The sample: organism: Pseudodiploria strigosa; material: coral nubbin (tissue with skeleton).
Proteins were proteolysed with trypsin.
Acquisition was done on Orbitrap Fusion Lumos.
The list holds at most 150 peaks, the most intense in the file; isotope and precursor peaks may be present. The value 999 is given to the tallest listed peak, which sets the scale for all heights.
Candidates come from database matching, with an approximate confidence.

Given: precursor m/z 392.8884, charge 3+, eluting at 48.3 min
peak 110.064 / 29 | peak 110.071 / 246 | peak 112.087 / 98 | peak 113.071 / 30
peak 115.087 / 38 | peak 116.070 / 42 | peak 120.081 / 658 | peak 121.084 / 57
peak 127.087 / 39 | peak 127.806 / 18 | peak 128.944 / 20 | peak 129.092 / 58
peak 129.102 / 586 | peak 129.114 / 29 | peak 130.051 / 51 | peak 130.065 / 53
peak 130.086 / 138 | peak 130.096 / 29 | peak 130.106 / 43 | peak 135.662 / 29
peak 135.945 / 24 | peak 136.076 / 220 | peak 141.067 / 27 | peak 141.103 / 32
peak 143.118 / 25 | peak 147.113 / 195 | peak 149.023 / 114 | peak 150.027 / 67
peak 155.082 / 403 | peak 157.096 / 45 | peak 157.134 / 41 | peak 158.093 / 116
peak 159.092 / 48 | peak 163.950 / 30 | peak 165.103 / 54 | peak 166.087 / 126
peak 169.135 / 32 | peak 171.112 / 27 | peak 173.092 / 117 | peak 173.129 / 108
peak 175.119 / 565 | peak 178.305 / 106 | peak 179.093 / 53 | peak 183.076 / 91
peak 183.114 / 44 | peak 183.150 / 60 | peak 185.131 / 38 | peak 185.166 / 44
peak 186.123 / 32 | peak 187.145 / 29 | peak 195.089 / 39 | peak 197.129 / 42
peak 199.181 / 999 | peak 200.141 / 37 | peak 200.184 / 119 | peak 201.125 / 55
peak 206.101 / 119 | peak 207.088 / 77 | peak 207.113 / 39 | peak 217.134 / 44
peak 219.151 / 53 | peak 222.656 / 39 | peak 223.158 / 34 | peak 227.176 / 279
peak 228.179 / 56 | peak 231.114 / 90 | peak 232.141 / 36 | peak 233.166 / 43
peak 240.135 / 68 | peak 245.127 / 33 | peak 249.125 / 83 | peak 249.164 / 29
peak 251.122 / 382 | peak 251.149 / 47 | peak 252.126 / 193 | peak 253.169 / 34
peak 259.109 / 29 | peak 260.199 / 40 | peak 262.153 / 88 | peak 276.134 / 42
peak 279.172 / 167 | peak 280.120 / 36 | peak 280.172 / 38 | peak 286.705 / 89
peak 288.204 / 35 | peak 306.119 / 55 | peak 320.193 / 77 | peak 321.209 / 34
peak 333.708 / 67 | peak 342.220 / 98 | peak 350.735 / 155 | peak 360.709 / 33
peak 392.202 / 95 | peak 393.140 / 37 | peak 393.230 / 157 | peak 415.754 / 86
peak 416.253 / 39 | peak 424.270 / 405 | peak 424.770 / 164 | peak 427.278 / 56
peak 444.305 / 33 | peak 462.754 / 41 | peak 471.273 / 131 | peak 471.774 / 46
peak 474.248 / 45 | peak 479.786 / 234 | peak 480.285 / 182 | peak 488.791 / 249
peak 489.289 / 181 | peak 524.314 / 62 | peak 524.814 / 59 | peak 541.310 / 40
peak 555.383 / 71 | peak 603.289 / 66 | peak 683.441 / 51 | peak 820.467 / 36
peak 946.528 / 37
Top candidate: EAEFQKLRR
Confidence: 99%
Next best: n/a
Modifications: none | Elemental formula: C51H85N17O15 | Monoisotopic mass: 1175.6411 Da | Precursor error: +1.9 ppm | Explained intensity: 33% | Bond coverage: 7 of 8 | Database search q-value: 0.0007 | Observed mass: 1175.643 Da
Annotation:
112.087,R-NH3 immonium
120.081,F immonium
121.084,F immonium isotope
129.114,R immonium
158.093,y1-NH3
173.092,a2
175.119,y1
183.076,b2-H2O
222.656,y3++
286.705,y4++
342.220,y5-NH3++
350.735,y5++
415.754,y6-NH3++
416.253,y6-NH3++ isotope
424.270,y6++
424.770,y6++ isotope
427.278,y3-NH3
444.305,y3
479.786,y7-H2O++
480.285,y7-H2O++ isotope
488.791,y7++
489.289,y7++ isotope
524.314,y8++
524.814,y8++ isotope
555.383,y4-NH3
683.441,y5-NH3